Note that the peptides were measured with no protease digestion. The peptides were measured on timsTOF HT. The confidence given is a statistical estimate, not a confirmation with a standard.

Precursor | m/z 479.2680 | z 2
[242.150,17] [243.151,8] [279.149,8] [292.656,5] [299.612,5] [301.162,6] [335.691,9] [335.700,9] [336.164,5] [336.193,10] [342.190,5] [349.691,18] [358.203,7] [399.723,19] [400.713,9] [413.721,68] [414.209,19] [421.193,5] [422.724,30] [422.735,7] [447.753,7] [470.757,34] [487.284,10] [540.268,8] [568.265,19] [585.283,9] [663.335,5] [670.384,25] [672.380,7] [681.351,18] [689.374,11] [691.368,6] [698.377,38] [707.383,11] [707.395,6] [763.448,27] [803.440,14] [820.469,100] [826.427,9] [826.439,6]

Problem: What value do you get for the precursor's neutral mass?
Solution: Neutral mass: 956.521 Da; formula: (m/z − 1.00728) × 2.

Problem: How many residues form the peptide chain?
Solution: 8 residues in total.

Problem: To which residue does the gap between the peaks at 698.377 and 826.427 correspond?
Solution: The interval measures 128.050 and matches glutamine (Q), residue mass 128.059.

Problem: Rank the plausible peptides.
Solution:
#1 HGSRFIQL (confidence 0.99)

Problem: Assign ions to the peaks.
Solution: {"y6+": 763.448, "y7+": 820.469, "b6+": 698.377, "b6++": 349.691, "b7+": 826.427, "b7++": 413.721, "y2-H2O+": 242.150, "y7-NH3+": 803.440, "b4-NH3+": 421.193, "b5-NH3+": 568.265, "b6-NH3+": 681.351, "a6+": 670.384, "p-NH3++": 470.757, "GSR internal": 301.162}

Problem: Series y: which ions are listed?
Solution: y6 and y7.

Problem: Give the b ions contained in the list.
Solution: b6 and b7.

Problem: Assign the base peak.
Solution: m/z 820.469 is due to y7+, that is, the last 7 residues (GSRFIQL), charge 1+.

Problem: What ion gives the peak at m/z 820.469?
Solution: Assignment for m/z 820.469: y7+, i.e. the last 7 residues (GSRFIQL), charge 1+.